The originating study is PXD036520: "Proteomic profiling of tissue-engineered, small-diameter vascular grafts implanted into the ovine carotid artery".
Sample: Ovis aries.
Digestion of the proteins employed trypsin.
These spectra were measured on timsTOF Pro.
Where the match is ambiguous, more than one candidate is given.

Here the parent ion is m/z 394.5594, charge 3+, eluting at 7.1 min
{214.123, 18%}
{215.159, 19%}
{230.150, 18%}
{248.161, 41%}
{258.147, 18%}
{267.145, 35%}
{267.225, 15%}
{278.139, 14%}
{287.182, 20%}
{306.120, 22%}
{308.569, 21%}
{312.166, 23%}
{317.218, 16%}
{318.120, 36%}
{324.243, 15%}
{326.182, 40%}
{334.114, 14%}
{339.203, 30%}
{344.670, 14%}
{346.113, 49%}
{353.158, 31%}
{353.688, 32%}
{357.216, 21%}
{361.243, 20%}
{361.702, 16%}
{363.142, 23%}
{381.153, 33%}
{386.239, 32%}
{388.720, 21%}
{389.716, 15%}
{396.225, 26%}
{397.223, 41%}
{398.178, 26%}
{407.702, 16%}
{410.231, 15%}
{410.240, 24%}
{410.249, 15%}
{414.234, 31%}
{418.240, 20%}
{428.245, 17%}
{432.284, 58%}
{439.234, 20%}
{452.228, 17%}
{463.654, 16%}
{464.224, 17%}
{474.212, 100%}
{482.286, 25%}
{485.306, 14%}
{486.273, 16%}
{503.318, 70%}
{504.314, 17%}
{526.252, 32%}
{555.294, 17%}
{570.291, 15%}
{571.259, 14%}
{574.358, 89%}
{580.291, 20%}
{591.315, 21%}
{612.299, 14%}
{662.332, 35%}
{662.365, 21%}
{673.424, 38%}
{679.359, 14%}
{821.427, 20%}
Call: GHGEKVAAALTK - confident
Modifications: none; Elemental formula: C51H88N16O16; Precursor mass error: -0.0 ppm; Bond coverage: 7 of 11; Measured neutral mass: 1180.656 Da
Matched peaks:
248.161,y2
361.243,y3
432.284,y4
503.318,y5
574.358,y6
673.424,y7
381.153,b4
679.359,b7
821.427,b9
230.150,y2-18
485.306,y5-18
363.142,b4-18
662.332,b7-17
353.158,a4
339.203,internal EKV-18
357.216,internal EKV
414.234,internal GEKV
452.228,internal HGEK